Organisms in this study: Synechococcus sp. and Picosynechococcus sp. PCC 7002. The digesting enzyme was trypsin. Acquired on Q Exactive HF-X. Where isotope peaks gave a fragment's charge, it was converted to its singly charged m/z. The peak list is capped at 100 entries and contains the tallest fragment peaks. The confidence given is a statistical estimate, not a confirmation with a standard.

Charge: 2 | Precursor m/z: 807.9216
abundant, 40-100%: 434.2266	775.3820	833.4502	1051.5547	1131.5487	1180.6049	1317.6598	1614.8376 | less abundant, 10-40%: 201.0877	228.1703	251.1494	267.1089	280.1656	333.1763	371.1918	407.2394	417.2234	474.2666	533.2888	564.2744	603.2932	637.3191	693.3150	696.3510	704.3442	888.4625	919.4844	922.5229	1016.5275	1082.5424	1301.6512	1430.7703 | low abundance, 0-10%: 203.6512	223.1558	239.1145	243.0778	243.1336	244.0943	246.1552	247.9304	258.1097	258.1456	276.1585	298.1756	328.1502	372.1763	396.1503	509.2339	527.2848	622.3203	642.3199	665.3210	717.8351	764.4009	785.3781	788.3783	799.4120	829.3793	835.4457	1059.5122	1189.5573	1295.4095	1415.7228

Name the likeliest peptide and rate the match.
AELGIDQIATGHYAR [probable, 90%]

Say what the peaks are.
1131.5487 [y10] | 775.3820 [y7] | 201.0877 [b2] | 1301.6512 [y12] | 888.4625 [y8] | 371.1918 [b4] | 704.3442 [y6] | 603.2932 [y5] | 1016.5275 [y9] | 246.1552 [y2] | 642.3199 [y12-H2O²⁺]

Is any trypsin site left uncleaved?
No, none.